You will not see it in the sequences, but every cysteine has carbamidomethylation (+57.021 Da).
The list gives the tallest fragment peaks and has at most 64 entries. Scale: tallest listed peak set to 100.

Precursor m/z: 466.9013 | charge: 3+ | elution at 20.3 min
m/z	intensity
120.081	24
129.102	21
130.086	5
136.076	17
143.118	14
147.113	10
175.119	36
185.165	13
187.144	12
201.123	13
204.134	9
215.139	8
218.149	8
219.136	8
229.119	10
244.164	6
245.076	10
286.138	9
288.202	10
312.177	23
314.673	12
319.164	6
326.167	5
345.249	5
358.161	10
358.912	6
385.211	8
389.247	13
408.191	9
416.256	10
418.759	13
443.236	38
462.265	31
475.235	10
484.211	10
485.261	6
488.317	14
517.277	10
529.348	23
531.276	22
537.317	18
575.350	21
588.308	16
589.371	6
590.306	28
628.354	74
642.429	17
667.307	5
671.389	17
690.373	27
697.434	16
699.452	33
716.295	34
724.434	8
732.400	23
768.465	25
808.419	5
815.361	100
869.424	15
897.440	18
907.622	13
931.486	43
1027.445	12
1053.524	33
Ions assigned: 815.361: y7; 175.119: y1; 716.295: y6; 312.177: y2
Rank 1: ILDEIVSDSDHR
Est. probability: 90%
Mods: none; Formula: C58H95N17O23; Calculated mass: 1397.6787 Da; Mass error: +2.4 ppm; Bond coverage: 4 of 11; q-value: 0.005; Taxon: Chlamydomonas reinhardtii; Order not shown by the fragments: I1-I5, S7-D10

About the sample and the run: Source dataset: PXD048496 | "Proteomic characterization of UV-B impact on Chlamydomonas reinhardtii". The sample under study is from Chlamydomonas reinhardtii. Proteins were proteolysed with trypsin. Instrument | Q Exactive HF.